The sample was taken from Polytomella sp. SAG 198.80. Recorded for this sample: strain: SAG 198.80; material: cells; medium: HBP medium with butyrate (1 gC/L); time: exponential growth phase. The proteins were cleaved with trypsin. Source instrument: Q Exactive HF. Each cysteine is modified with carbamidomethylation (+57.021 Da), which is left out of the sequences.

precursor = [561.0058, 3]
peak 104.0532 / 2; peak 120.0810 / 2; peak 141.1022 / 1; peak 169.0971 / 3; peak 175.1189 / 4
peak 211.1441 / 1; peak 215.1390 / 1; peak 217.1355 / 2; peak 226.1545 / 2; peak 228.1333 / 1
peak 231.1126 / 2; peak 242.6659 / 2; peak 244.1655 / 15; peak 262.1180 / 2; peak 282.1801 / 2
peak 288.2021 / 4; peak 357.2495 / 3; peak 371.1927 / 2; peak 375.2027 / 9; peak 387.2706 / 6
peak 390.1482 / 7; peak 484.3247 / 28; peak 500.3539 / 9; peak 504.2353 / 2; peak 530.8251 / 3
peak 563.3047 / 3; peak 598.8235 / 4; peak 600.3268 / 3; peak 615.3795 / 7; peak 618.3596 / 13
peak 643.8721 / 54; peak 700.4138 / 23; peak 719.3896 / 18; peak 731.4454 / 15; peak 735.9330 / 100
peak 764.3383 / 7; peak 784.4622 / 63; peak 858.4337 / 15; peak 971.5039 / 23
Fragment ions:
int. PA-CO 141.1022
int. PA 169.0971
y1 175.1189
b2 211.1441
y4++ 242.6659
b3 282.1801
y2 288.2021
y3 387.2706
y4 484.3247
y11++ 643.8721
y12++ 700.4138
y13++ 735.9330
y14++ 784.4622
b9 971.5039
Best candidate: LPALPELSQLIPVLR, carrying a sodium ion in place of a proton (+21.982 Da) at an undetermined site
Confidence: 0.90
Alternative assignments: none close
Protein: Acetolactate synthase (PPAR00522_LOCUS22260, A0A7S0YXN6); Residues: 270-284; Precursor neutral mass: 1679.996 Da